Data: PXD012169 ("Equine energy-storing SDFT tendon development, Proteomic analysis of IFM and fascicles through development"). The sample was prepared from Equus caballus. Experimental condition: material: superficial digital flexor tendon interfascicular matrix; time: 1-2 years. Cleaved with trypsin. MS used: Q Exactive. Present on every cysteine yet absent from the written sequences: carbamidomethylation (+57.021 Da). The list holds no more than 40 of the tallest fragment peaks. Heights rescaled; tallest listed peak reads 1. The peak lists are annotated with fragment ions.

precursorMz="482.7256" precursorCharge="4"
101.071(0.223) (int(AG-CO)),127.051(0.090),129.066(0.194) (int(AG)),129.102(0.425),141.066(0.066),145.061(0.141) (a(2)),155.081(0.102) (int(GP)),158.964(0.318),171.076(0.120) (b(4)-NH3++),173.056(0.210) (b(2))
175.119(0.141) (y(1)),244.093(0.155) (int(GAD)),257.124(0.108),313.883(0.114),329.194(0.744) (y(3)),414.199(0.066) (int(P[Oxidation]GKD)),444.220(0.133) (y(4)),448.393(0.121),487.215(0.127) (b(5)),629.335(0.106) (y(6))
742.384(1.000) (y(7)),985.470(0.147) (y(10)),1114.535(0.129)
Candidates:
- GDKGEP[Oxidation]GSAGADGAP[Oxidation]GKDGPR (prob. 35%)
- something unlisted (prob. 65%)
Observed mass: 1926.873 Da